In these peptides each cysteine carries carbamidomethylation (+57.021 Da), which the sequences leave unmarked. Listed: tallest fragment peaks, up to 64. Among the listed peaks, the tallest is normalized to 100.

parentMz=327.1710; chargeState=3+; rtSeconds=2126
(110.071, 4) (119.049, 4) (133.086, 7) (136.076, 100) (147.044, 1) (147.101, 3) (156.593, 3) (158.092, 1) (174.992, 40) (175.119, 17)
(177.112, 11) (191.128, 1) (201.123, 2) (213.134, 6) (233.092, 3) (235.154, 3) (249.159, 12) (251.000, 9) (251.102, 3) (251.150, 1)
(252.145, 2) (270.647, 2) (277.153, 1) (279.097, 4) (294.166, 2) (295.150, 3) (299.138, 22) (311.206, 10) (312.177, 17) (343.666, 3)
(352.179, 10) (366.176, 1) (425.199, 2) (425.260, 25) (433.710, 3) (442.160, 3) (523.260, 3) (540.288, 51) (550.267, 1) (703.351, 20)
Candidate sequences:
* LYYDIHR (0.99)
Mods: none | Formula: C46H66N12O12 | Mass error: -1.2 ppm | Protein: Dedicator of cytokinesis protein 10 (DOCK10, Q96BY6) | Neutral mass: 978.491 Da | Stretches of unproven order: none
Peak annotations: 175.119 is y1, 312.177 is y2, 156.593 is y2++, 425.260 is y3, 213.134 is y3++, 540.288 is y4, 270.647 is y4++, 703.351 is y5, 352.179 is y5++, 433.710 is y6++, 277.153 is b2, 158.092 is y1-NH3, 294.166 is y2-H2O, 295.150 is y2-NH3, 523.260 is y4-NH3, 343.666 is y5-NH3++, 425.199 is y6-NH3++, 249.159 is a2, 251.102 is internal YD-CO, 251.150 is internal IH, 279.097 is internal YD, 366.176 is internal DIH, 442.160 is internal YYD, 110.071 is imm. H, 136.076 is imm. Y

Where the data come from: Origin (species): Homo sapiens. Fragmented using HCD.